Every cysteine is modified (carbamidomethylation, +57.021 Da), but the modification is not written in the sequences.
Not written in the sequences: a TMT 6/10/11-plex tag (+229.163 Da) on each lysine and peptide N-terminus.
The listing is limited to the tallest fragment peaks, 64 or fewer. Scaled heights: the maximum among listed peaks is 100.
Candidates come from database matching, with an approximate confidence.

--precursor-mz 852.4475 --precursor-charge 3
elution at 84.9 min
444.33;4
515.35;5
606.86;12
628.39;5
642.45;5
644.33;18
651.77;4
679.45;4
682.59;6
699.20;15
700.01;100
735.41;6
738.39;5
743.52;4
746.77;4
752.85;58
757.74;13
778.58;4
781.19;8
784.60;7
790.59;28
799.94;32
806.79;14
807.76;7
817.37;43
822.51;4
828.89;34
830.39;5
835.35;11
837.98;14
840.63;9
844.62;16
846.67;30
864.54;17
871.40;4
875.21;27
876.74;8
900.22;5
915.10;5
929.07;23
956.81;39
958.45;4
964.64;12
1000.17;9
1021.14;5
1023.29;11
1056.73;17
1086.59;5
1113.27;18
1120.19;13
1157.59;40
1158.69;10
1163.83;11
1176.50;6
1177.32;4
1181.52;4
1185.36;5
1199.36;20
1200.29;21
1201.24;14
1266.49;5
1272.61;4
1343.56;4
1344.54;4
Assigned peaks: 444.33 [b2] | 515.35 [b3] | 606.86 [b9 2+] | 628.39 [y6] | 642.45 [b10 2+] | 644.33 [b4] | 700.01 [b11 2+] | 735.41 [b12 2+] | 752.85 [b19 3+] | 757.74 [b5] | 790.59 [b20 3+] | 799.94 [b13 2+] | 846.67 [precursor-H2O 3+] | 864.54 [b14 2+] | 871.40 [b6] | 900.22 [y17 2+] | 929.07 [b15 2+] | 956.81 [y18 2+] | 964.64 [b16 2+] | 1000.17 [b17 2+] | 1021.14 [y19 2+] | 1056.73 [b8 or y20 2+] | 1086.59 [y10] | 1113.27 [y21 2+] | 1157.59 [y11] | 1158.69 [y11 13C] | 1185.36 [b20 2+] | 1272.61 [y12] | 1343.56 [y13] | 1344.54 [y13 13C]
Shortlist:
#1 TLAEINANRADAEEEAATRIPA (very high, 99%)
PTMs: only the fixed ones
Share of listed intensity explained: 59%
Protein: Cytoplasmic dynein 1 intermediate chain 2 (Dync1i2, O88487)
Protein positions: 591-612
Residues whose order the peaks leave open: A7-R9, T18-R19, P21-A22

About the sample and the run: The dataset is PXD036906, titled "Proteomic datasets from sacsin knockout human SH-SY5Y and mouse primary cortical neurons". Sampled organism(s): Mus musculus. The proteins underwent trypsin digestion. The fragments were produced by CID. Fragment masses are of low resolution, good to about 0.5 m/z.